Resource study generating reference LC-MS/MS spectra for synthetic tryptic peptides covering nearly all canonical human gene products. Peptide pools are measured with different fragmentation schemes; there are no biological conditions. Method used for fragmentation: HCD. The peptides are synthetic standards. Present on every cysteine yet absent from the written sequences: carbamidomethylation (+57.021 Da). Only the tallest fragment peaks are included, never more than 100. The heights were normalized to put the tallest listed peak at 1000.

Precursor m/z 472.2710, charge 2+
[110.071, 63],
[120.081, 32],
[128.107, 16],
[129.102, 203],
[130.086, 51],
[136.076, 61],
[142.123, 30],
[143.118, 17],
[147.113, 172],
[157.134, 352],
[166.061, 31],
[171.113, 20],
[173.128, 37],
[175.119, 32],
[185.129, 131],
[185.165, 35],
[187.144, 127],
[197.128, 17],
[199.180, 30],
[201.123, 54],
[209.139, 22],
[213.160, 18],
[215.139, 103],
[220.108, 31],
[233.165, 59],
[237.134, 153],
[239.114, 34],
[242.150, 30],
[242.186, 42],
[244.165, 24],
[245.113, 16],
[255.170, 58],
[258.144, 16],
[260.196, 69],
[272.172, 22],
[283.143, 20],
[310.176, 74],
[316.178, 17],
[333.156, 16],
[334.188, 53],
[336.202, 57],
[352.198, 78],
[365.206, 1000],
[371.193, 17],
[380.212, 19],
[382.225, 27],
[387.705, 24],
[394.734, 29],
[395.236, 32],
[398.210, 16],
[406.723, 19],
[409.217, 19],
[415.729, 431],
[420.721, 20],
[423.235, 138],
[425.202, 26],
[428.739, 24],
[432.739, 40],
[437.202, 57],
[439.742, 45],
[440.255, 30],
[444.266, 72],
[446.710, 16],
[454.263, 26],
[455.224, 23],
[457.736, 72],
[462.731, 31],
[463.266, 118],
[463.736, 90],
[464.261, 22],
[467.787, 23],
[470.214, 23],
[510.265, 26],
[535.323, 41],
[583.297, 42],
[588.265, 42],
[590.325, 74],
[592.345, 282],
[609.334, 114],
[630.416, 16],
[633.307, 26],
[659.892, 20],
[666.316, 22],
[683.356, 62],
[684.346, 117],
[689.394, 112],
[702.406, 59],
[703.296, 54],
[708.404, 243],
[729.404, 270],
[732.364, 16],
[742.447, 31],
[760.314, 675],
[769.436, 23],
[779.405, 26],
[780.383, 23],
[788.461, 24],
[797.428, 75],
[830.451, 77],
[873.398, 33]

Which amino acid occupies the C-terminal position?
Lysine (K).

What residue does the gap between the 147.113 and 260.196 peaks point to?
The two peaks differ by 113.083; this matches leucine or isoleucine (L/I), residue mass 113.084.

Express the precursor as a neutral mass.
942.527 Da, which is the difference m/z − 1.00728 multiplied by 2.

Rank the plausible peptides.
ITHGFQLK 99%

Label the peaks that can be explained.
{"imm. H": 110.071, "imm. F": 120.081, "y1-H2O": 129.102, "y1-NH3": 130.086, "y1": 147.113, "a2": 187.144, "b2-H2O": 197.128, "b2": 215.139, "TH internal": 239.114, "QL internal": 242.150, "y2-H2O": 242.186, "y2": 260.196, "GFQ internal": 333.156, "b3-H2O": 334.188, "b3": 352.198, "y6++": 365.206, "y7-H2O++": 406.723, "b4": 409.217, "y7++": 415.729, "prec-H2O++": 463.266, "HGFQ internal": 470.214, "y4": 535.323, "y5": 592.345, "b6": 684.346, "y6": 729.404, "a7": 769.436, "b7": 797.428, "y7": 830.451}

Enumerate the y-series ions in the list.
y1, y2, y4, y5, y6 and y7.

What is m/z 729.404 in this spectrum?
The peak at m/z 729.404 comes from y6, that is, the last 6 residues (HGFQLK), charge 1+.

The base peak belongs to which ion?
For m/z 365.206, the assignment is y6++: the last 6 residues (HGFQLK), charge 2+.